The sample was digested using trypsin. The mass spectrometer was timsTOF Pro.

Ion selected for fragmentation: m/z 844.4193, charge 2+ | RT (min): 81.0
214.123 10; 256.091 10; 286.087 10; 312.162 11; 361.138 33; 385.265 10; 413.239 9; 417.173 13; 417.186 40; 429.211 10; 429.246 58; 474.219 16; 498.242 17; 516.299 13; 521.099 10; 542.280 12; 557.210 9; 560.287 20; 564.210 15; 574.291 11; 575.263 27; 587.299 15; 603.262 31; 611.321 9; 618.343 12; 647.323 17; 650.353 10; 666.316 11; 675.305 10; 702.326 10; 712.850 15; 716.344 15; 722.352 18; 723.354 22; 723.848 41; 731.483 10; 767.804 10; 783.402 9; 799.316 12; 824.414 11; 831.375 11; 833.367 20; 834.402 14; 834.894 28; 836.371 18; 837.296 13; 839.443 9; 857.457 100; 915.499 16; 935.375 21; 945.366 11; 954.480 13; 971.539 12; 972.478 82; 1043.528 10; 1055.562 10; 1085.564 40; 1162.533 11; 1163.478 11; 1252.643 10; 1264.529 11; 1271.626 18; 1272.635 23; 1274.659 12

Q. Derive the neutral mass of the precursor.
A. It is 1686.824 Da, since (m/z − 1.00728) × 2 gives that value.

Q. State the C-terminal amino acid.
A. The residue is lysine (K).

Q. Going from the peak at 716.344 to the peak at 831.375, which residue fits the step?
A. The step is 115.031; aspartate (D) has residue mass 115.027 and matches it.

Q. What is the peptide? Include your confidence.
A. LEC(+71.04)WIDPLSMGPQK, probability 99%

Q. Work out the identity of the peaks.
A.
417.186: b3
429.246: y4
474.219: internal C(+71.04)WI
560.287: y5
575.263: a4
603.262: b4
647.323: y6
716.344: b5
723.354: y12^2
831.375: b6
839.443: y8-H2O
857.457: y8
954.480: y9-H2O
972.478: y9
1085.564: y10
1271.626: y11
1272.635: y11 13C

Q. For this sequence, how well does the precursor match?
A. From the calculated m/z, 844.4128, an error of +7.8 ppm follows.